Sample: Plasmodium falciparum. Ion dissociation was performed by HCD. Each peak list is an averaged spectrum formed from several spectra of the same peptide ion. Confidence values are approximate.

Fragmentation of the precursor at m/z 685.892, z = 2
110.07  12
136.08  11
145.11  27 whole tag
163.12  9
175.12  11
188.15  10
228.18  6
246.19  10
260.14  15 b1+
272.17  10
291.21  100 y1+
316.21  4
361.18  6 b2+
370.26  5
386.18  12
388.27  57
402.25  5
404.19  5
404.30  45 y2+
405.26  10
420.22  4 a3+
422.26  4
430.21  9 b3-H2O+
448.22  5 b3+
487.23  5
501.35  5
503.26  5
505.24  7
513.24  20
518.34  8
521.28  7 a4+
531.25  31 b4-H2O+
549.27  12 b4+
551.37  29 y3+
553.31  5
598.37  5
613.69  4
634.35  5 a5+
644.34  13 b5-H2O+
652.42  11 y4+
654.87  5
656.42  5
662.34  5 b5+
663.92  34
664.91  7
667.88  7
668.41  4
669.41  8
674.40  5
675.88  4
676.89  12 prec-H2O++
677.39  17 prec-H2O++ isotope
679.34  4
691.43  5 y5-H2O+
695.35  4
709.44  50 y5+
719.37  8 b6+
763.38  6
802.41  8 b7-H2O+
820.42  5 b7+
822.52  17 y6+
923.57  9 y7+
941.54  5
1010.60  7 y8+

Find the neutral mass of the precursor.
(m/z − 1.00728) × 2 = 1369.769 Da.

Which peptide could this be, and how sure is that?
[iTRAQ4plex]-DTSTLGTFLK[iTRAQ4plex]
Confidence: 99%

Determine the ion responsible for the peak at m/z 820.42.
Ion b7+ is the peak at m/z 820.42: the first 7 residues (DTSTLGT), charge 1+.

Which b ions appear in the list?
b1, b2, b3, b4, b5, b6 and b7.

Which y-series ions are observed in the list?
y1, y2, y3, y4, y5, y6, y7 and y8.